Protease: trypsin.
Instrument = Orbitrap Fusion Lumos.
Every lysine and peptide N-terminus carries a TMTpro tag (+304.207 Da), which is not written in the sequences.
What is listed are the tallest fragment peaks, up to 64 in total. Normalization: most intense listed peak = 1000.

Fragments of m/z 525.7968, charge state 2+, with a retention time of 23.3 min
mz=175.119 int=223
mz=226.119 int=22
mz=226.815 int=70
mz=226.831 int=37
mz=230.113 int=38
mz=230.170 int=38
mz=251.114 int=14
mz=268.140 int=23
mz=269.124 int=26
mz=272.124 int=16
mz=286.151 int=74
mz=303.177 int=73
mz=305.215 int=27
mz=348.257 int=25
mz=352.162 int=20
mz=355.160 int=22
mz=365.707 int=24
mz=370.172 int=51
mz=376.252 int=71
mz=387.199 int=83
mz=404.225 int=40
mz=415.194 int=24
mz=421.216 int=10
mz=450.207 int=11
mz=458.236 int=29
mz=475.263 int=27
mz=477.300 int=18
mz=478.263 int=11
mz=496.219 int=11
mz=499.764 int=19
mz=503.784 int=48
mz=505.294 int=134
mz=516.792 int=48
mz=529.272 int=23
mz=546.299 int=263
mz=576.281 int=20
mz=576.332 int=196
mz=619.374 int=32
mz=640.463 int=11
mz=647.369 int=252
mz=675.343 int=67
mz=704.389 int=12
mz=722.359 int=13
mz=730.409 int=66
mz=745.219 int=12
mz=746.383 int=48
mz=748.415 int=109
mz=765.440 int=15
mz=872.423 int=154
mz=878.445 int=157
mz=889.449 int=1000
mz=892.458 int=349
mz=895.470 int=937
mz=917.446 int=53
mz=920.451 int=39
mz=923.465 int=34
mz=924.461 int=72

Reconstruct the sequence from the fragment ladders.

The precursor's neutral mass is 1049.579 Da, given m/z 525.7968 and charge 2+.

The y series goes from the C-terminus, and its starting value is water plus a proton (19.018):
y1 175.119: +156.101 = R
y2 303.177: +128.058 = Q
y3 404.225: +101.048 = T
y4 475.263: +71.038 = A
y5 546.299: +71.036 = A
y6 675.343: +129.044 = E
The last y ion falls 375.24 short of MH+, which corresponds to A with the terminal +304.21

b series | from N-terminus | start H+ (1.007):
b1 376.252: +375.245 = A with the terminal +304.21
b2 505.294: +129.042 = E
b3 576.332: +71.038 = A
b4 647.369: +71.037 = A
b5 748.415: +101.046 = T
Final b -> MH+ less water: 284.16 = a gap that may be Q + R (this step gives no order)

The peptide assignment is AEAATQR, for which the calculated mass is 1049.579 Da.

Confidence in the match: 0.99
Identified fragments:
546.299,y5+
647.369,b4+
175.119,y1+
576.332,b3+
505.294,b2+
748.415,b5+
387.199,y3-NH3+
286.151,y2-NH3+
303.177,y2+
376.252,b1+
675.343,y6+
730.409,b5-H2O+
516.792,parent-H2O++
404.225,y3+
619.374,a4+
458.236,y4-NH3+
305.215,whole tag
475.263,y4+
348.257,a1+
529.272,y5-NH3+
477.300,a2+
272.124,EAA internal